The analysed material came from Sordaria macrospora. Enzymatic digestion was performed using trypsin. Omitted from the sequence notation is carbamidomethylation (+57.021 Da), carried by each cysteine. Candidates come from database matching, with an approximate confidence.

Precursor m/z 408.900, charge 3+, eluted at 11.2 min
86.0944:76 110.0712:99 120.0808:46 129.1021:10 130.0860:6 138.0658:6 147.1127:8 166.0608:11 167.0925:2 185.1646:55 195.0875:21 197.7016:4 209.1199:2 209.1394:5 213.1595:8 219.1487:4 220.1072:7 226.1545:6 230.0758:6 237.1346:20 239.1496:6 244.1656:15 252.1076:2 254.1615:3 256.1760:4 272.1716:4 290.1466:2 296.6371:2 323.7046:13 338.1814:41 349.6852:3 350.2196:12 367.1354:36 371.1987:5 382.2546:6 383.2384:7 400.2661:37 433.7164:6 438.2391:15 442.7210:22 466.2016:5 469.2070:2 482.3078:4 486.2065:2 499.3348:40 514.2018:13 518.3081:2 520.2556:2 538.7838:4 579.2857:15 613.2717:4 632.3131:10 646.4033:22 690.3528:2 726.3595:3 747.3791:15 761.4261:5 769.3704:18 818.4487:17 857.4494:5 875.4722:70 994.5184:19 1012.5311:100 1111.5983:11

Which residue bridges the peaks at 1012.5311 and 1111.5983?
The observed gap, 99.0672, agrees with the residue mass of valine (V), 99.0684.

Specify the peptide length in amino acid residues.
11 residues.

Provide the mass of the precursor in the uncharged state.
Neutral mass = 3 × (m/z − 1.00728) = 1223.678 Da.

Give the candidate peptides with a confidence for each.
IVHGGDFVRPK
Probability: 99%
Competing matches: -

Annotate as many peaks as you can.
ion	m/z
y1	147.1127
y2	244.1656
y3	400.2661
y4	499.3348
y5	646.4033
y5++	323.7046
y6	761.4261
y7	818.4487
y8	875.4722
y8++	438.2391
y9	1012.5311
y9+++	338.1814
y10	1111.5983
b2	213.1595
b3	350.2196
b6	579.2857
b6++	290.1466
b7	726.3595
y1-H2O	129.1021
y1-NH3	130.0860
y2-H2O	226.1545
y3-H2O	382.2546
y3-NH3	383.2384
y4-NH3	482.3078
y9-H2O	994.5184
a2	185.1646
int. HG-CO	167.0925
int. HG	195.0875
int. VH-CO	209.1394
int. GGD	230.0758
int. VH	237.1346
int. HGG	252.1076
int. RP	254.1615
int. VR	256.1760
int. HGGD	367.1354
imm L/I	86.0944
imm H	110.0712
imm F	120.0808